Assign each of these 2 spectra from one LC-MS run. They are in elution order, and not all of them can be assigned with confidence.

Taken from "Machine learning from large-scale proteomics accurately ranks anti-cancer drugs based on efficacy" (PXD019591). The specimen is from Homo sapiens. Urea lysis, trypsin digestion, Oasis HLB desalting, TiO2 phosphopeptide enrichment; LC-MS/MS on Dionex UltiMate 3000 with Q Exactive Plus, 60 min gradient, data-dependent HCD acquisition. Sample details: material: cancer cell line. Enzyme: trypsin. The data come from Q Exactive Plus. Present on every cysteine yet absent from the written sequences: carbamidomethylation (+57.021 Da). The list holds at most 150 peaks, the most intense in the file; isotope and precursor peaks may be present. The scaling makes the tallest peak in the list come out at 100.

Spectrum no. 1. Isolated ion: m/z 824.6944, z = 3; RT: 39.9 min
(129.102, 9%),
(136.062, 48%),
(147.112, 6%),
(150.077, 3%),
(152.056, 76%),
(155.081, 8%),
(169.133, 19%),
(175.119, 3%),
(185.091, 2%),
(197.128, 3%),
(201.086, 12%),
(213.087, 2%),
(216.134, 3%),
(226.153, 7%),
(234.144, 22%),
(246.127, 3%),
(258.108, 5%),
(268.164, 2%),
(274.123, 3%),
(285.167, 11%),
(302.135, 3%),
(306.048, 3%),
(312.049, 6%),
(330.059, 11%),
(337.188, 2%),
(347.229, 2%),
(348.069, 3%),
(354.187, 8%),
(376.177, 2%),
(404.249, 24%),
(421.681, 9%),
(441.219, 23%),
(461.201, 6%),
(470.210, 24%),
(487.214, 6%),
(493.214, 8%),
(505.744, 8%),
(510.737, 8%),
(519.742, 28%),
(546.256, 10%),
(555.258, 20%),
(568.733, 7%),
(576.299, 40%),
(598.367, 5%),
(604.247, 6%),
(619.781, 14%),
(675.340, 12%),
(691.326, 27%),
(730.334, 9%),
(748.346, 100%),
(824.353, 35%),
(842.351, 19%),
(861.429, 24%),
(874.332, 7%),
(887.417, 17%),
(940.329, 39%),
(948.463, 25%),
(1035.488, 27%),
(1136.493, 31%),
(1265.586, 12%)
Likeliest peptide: unidentified

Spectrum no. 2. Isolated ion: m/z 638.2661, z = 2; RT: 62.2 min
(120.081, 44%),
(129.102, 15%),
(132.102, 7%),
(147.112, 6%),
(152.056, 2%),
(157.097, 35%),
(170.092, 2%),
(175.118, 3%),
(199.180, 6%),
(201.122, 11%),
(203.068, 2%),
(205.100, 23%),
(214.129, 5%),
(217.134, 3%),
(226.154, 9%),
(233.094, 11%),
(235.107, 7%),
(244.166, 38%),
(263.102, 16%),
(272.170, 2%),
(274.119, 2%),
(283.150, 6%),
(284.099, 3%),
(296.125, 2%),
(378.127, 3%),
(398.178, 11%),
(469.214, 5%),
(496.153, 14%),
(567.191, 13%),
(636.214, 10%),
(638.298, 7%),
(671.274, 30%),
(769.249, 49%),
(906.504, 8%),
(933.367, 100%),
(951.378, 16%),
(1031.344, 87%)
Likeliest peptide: unknown